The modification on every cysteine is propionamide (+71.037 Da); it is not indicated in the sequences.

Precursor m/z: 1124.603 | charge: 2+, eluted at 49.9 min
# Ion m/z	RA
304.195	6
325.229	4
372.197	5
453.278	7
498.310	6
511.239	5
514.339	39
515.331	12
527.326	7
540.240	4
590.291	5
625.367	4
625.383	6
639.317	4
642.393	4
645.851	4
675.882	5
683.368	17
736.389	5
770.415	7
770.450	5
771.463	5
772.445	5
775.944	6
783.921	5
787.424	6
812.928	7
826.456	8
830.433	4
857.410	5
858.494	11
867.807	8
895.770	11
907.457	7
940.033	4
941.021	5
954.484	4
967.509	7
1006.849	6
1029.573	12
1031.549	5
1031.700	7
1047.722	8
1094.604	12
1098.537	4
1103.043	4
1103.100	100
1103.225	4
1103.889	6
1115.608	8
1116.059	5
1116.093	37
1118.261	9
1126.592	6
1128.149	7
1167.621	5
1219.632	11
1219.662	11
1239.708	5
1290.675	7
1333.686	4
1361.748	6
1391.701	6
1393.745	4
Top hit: AAVEALQSQALHATSQQPLR(cit)K
Confidence in the match: 35%
Alternatives: AAVEALQSQALHATSQQ(deam)PLRK, 10%
These differ only in where the modification sits.
Fragment annotation (top candidate): {"y2": 304.20, "y4": 514.34, "y5": 642.39, "y6": 770.45, "y9": 1029.57, "y12^2": 675.88, "b7": 683.37, "b8": 770.42, "b12": 1219.63, "b13": 1290.68, "b13^2": 645.85, "b14": 1391.70, "y5-NH3": 625.37, "b18-H2O^2": 907.46, "parent-H2O^2": 1115.61, "parent-NH3^2": 1116.09}

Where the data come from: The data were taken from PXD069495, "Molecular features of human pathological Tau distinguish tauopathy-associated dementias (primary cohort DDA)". The origin of the sample is Homo sapiens. Protein digestion was performed with trypsin. Spectra were acquired on timsTOF Pro.